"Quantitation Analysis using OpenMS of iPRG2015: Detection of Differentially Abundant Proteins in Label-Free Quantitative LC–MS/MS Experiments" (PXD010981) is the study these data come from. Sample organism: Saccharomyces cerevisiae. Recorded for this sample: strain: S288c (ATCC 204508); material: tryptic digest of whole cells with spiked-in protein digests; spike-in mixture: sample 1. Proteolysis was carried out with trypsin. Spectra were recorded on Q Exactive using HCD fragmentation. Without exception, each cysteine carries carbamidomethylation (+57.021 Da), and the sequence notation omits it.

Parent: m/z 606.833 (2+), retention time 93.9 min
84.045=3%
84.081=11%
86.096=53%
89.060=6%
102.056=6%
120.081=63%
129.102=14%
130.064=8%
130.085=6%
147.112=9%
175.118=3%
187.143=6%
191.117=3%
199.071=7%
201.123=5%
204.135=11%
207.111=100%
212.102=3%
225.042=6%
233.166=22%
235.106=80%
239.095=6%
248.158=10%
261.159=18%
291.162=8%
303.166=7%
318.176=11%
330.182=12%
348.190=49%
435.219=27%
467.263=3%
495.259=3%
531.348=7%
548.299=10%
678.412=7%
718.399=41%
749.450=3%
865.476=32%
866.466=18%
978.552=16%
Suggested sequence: SFLFLGLSGSGK
Confidence: 0.99
Elemental formula: C57H89N13O16
Calculated mass: 1211.6550 Da
Explained intensity: 81%
Bonds covered: 10 of 11
Protein: Heat shock protein 104 (HSP104, P31539)
Peaks accounted for: 84.081: Imm-K-NH3 | 86.096: Imm-L/I | 120.081: Imm-F | 129.102: y1-H2O | 130.085: y1-NH3 | 147.112: y1 | 201.123: LS internal | 204.135: y2 | 207.111: a2 | 235.106: b2 | 261.159: FL internal | 291.162: y3 | 303.166: y7 2+ | 330.182: b3-H2O | 348.190: b3 | 435.219: y5 | 467.263: a4 | 495.259: b4 | 548.299: y6 | 718.399: y8 | 865.476: b8 | 978.552: y10